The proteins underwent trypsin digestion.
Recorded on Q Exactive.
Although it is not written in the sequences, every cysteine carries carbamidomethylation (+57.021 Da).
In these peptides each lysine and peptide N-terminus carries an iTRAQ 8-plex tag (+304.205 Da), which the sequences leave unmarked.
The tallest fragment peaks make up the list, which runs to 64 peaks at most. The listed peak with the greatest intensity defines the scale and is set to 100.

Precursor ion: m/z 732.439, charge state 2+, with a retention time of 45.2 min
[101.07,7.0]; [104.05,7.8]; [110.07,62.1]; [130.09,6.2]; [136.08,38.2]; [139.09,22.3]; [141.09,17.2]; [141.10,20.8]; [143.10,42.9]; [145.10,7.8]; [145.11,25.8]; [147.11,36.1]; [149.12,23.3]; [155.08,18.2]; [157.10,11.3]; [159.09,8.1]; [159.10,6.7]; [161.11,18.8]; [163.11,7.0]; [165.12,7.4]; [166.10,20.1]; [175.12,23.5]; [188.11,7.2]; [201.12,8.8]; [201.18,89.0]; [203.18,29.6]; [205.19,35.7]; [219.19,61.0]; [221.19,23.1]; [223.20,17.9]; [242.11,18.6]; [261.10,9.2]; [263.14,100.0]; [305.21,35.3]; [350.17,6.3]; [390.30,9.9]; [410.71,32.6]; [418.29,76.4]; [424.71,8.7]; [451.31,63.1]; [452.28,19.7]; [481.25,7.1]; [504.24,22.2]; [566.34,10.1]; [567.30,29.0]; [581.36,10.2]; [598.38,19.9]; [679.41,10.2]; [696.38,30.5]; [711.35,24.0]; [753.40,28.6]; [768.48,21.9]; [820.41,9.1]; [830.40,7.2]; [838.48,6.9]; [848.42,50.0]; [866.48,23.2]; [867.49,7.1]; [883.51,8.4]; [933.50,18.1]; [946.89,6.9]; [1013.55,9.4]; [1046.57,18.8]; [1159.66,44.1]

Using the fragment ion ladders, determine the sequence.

Taking the precursor at m/z 732.439 with its charge of 2+, we get a neutral mass of 1462.863 Da.

y series, read from the C-terminus, beginning at water plus a proton (19.018):
y1 451.31: +432.29 = K(+304.21)
y2 598.38: +147.07 = F
y4 768.48: +170.10 = a gap consistent with A + V, or G + L/I
y5 883.51: +115.03 = D
y6 1046.57: +163.06 = Y
Spacing between the final y ion and MH+: 417.30 = L/I with the terminal +304.21

b series | from N-terminus | start H+ (1.007):
b1 418.29: +417.28 = L/I with the terminal +304.21
b2 581.36: +163.07 = Y
b3 696.38: +115.02 = D
b4 753.40: +57.02 = G
b5 866.48: +113.08 = L/I
b6 1013.55: +147.07 = F
(MH+ - H2O) less the final b ion: 432.31 = K(+304.21)

Peptide: LYDGLFK | calculated mass: 1462.865 Da. The mass differences alone cannot distinguish L from I.

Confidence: confident, 99%
Annotated peaks: 418.29 is b_1, 451.31 is y_1, 136.08 is imm(Y), 305.21 is tag ion, 696.38 is b_3, 753.40 is b_4, 866.48 is b_5, 768.48 is y_4, 598.38 is y_2, 1046.57 is y_6, 581.36 is b_2, 390.30 is a_1, 1013.55 is b_6, 883.51 is y_5